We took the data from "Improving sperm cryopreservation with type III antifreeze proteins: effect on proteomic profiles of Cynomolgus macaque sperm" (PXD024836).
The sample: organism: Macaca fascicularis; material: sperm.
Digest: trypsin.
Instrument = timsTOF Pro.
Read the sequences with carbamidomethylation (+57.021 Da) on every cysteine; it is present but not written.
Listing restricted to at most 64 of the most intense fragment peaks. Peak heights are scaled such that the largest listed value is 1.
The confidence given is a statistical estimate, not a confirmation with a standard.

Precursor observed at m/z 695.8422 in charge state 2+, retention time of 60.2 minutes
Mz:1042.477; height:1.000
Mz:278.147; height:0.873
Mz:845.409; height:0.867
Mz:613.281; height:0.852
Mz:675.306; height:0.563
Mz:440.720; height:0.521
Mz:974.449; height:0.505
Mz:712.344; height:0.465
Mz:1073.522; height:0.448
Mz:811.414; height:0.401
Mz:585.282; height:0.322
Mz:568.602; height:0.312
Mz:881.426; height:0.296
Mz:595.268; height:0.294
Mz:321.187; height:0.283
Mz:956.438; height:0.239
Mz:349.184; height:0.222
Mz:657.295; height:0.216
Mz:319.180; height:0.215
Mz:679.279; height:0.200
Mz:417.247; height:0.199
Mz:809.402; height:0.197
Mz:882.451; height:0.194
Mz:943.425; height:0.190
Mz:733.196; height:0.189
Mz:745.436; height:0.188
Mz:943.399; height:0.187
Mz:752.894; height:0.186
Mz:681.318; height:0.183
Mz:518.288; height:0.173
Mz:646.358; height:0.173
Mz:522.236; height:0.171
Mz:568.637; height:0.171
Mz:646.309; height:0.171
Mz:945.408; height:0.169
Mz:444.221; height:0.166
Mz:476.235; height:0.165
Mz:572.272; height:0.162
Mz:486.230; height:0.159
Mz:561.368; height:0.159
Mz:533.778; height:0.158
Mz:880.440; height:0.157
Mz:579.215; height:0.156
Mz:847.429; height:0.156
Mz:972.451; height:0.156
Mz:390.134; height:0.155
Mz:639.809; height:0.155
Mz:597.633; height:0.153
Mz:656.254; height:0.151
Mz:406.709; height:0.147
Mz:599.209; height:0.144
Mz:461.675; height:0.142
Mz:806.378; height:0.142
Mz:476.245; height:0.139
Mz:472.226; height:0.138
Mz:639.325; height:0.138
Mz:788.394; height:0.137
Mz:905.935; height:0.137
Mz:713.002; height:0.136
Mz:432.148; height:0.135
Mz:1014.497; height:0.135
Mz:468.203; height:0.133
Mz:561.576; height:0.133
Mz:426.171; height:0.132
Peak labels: y6 = 675.306, y7 +L = 788.394, y8 +G = 845.409, y9 +E = 974.449, y10 +V = 1073.522, b4 = 417.247, b8 = 847.429, y6-H2O = 657.295, y9-H2O = 956.438
Peptide candidates:
- FGIVEGLMTTVHS: high
Modified residues: none
Calculated monoisotopic mass: 1389.6962 Da
Intensity explained: 21%
Backbone bonds with an ion: 6 of 12
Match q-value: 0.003
Residues the ladder does not order: F1-I3, T9-S13